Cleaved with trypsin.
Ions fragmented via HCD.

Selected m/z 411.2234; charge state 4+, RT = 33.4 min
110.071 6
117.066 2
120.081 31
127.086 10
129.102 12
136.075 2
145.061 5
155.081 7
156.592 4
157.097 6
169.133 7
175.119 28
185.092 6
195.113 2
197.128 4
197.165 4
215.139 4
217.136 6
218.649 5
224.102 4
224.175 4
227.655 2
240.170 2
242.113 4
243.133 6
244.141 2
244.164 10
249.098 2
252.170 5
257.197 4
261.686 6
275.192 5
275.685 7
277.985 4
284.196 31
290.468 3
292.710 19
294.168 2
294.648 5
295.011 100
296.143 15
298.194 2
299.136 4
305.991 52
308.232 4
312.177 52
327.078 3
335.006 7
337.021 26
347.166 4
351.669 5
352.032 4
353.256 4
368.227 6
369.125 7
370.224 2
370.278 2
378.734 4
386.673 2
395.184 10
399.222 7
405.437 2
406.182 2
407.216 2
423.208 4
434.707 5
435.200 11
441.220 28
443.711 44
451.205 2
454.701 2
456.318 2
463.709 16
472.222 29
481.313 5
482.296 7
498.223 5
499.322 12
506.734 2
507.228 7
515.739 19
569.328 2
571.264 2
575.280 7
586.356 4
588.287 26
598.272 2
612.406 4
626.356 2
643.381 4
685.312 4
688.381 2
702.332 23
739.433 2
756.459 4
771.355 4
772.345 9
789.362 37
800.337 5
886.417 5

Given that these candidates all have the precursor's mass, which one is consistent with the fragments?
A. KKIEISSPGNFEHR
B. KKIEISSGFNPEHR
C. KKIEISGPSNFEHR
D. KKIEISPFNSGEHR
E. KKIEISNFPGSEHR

Answer C: KKIEISGPSNFEHR. Matches (b and y ions) = 15 for A, 11 for B, 22 for C, 11 for D and 11 for E.

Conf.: very high
Annotation:
imm. H: 110.071
internal SG-CO: 117.066
imm. F: 120.081
internal GP-CO: 127.086
b2++: 129.102
internal SG: 145.061
internal GP: 155.081
y2++: 156.592
internal PS-CO: 157.097
y1: 175.119
internal PS: 185.092
internal IE-CO: 215.139
internal SGP-H2O: 224.102
b2-NH3: 240.170
internal SGP: 242.113
internal IE: 243.133
b2: 257.197
y2-H2O: 294.168
y4++: 294.648
y7+++: 296.143
b5-NH3++: 298.194
internal PSN: 299.136
y2: 312.177
y5++: 351.669
b3-NH3: 353.256
b7-NH3++: 370.224
b3: 370.278
b7++: 378.734
y6-NH3++: 386.673
y6++: 395.184
y3-H2O: 423.208
y7-H2O++: 434.707
y7-NH3++: 435.200
y3: 441.220
y7++: 443.711
y8-NH3++: 463.709
y8++: 472.222
b4-H2O: 481.313
b4-NH3: 482.296
b4: 499.322
y9-H2O++: 506.734
y9-NH3++: 507.228
y9++: 515.739
y4-NH3: 571.264
y4: 588.287
b5: 612.406
y5: 702.332
b7-NH3: 739.433
b7: 756.459
y6-H2O: 771.355
y6: 789.362
y7: 886.417